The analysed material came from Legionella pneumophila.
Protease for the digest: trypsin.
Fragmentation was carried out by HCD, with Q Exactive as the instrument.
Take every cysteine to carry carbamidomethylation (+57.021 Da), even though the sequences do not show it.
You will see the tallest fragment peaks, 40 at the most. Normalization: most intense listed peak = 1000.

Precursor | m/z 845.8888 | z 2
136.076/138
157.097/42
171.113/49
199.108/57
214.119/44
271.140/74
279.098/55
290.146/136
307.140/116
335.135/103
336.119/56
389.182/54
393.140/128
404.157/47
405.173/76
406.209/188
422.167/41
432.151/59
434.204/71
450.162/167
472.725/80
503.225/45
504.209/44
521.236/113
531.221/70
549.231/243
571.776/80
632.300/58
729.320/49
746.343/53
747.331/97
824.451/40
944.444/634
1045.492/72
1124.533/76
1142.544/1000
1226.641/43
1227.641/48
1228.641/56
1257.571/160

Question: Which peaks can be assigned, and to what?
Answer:
y2 +RD 290.146
y3 +D 405.173
y5 +NI 632.300
y6 +N 746.343
y8 +PT 944.444
y8++ 472.725
y9 +T 1045.492
y10 +P 1142.544
y10++ 571.776
y11 +D 1257.571
b2 +VG 157.097
b3 +G 214.119
b4 +G 271.140
b5 +Y 434.204
b6 +D 549.231
b8 +PT 747.331
y10-H2O 1124.533
b6-H2O 531.221
b8-H2O 729.320
a5 406.209
a6 521.236
internal-PT-CO 171.113
internal-PT 199.108
internal-YD 279.098
internal-GGGY 335.135
internal-GYD 336.119
internal-GGYD 393.140
Imm-Y 136.076

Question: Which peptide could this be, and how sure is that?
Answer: VGGGYDPTPTNNIDRD
Match probability: 0.99
Lower-ranked matches: nothing close

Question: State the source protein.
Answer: Transporter (JBJ86_07890, A0A128XDU8), residues 395 to 410 (other genes whose proteins hold it: 1).

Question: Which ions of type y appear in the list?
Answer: y2, y3, y5, y6, y8, y9, y10 and y11.

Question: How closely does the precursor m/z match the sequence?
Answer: From the calculated m/z, 845.8870, an error of +2.1 ppm follows.

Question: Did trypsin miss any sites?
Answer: The enzyme failed to cut after R15, giving a count of 1.